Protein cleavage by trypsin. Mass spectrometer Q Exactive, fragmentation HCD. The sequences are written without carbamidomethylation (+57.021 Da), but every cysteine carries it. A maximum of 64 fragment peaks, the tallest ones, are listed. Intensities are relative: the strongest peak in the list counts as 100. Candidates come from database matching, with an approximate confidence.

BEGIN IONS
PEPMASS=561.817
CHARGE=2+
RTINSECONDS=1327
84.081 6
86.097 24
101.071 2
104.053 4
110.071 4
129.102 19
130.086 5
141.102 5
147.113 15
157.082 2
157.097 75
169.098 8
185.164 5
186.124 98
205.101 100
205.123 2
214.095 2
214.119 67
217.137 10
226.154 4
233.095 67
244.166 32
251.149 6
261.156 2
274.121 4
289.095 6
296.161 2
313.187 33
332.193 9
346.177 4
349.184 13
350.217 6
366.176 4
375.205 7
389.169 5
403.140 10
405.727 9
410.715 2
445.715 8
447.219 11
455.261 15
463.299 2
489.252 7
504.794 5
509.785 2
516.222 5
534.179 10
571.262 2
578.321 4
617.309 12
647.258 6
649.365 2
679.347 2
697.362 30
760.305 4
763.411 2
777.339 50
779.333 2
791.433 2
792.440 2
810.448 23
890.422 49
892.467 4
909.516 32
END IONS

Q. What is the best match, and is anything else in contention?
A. NVVIHLDANK
Assignment confidence: 99%

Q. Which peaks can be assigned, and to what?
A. [(84.081, "immonium K-NH3"), (86.097, "immonium L/I"), (110.071, "immonium H"), (129.102, "y_1-H2O"), (130.086, "y_1-NH3"), (147.113, "y_1"), (186.124, "a_2"), (214.119, "b_2"), (251.149, "internal-IH"), (261.156, "y_2"), (296.161, "b_3-NH3"), (313.187, "b_3"), (332.193, "y_3"), (349.184, "y_6++"), (350.217, "internal-VIH"), (366.176, "internal-HLD"), (405.727, "y_7++"), (447.219, "y_4"), (455.261, "y_8++"), (463.299, "internal-VIHL"), (504.794, "y_9++"), (679.347, "y_6-H2O"), (697.362, "y_6"), (792.440, "y_7-H2O"), (810.448, "y_7"), (909.516, "y_8")]
Probable second peptide in the scan: TMICQNMPK, charge 2, m/z 561.76; its peaks: b_2 233.095, y_2 244.166, b_3 346.177, y_3 375.205, y_4 489.252, y_5 617.309, y_6 777.339, y_7 890.422